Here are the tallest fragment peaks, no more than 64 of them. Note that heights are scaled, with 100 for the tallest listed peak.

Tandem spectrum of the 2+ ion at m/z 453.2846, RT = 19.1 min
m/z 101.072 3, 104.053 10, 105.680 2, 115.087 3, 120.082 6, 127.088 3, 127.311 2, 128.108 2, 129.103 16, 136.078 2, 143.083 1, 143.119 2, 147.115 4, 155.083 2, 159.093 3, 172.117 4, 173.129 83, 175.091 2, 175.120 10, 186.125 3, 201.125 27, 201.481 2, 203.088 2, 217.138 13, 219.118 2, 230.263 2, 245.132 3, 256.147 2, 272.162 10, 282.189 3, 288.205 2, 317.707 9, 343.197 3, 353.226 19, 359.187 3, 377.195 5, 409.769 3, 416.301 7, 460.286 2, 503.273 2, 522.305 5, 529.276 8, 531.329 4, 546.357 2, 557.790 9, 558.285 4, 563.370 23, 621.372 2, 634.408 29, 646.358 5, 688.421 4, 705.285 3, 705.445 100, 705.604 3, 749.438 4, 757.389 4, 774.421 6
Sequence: SIAAFKLR
Conf.: 0.80
Competing matches: SIAAFKIR, 0.20
Mass alone cannot separate the I and L versions.
What each peak is (best match): y6 705.445, a2 173.129, y5 634.408, b2 201.125, y4 563.370, y6(2+) 353.226, b3 272.162, y1 175.120, y5(2+) 317.707, y3 416.301, imm F 120.082, y6-NH3 688.421, internal AA-CO 115.087, y4(2+) 282.189, y7(2+) 409.769, b4 343.197, y2 288.205, internal AA 143.083
Probable second peptide in the scan: ASGAVFLSR/2 at m/z 454.26, with y4 522.305, y5 621.372, b7 646.358, y7 749.438

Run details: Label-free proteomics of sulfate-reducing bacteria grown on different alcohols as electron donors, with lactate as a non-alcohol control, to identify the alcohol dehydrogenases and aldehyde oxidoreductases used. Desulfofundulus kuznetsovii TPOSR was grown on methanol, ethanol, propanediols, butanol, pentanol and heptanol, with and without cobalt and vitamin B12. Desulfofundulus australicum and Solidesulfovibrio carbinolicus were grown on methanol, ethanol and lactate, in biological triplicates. Conditions of this sample: material: cells; genotype: wild type; treatment: electron donor: ethanol; dose: 20 mM; medium: sulfate basal medium with cobalt and vitamin B12; time: mid-exponential phase. Proteolytic enzyme: trypsin. The instrument was Orbitrap Exploris 480, and the fragmentation method was HCD.